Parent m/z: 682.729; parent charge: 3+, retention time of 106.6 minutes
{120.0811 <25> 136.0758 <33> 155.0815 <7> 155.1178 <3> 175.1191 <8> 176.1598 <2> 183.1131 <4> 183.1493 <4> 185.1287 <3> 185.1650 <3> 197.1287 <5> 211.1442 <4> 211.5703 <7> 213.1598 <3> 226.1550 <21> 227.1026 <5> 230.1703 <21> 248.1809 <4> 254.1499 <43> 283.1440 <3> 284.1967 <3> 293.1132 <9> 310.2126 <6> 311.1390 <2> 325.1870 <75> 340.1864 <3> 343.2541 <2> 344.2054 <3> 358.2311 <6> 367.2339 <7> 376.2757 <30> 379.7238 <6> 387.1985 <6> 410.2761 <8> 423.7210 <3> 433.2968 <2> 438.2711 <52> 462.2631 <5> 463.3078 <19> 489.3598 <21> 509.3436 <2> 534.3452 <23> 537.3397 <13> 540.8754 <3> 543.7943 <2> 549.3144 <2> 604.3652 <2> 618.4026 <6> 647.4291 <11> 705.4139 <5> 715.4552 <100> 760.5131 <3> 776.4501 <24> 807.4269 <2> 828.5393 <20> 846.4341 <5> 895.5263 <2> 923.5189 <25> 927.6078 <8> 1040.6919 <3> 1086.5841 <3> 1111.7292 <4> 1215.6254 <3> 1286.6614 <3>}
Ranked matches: {"[+229.1629]-INFTAFYEALLASK[+229.1629]": 0.99}
Modifications: a TMT 6/10/11-plex tag on the N-terminus and a TMT 6/10/11-plex tag on K14
Bond coverage: 12 of 13
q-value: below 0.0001
Source protein: Transcriptional regulator AbrB (Synpcc7942_1969, Q31LS0)
Order not shown by the fragments: N2-F3
Ions assigned:
m/z 120.0811: immonium F
m/z 136.0758: immonium Y
m/z 230.1703: cleaved tag
m/z 343.2541: b1
m/z 376.2757: y1
m/z 463.3078: y2
m/z 534.3452: y3
m/z 604.3652: b3
m/z 647.4291: y4
m/z 705.4139: b4
m/z 760.5131: y5
m/z 776.4501: b5
m/z 895.5263: a6
m/z 923.5189: b6
m/z 1086.5841: b7
m/z 1215.6254: b8
m/z 1286.6614: b9

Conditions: The sample material stems from Synechococcus elongatus PCC 7942 = FACHB-805. Sample details: strain: PCC 7942. Proteins were subjected to digestion with trypsin. Spectrometer: Q Exactive HF.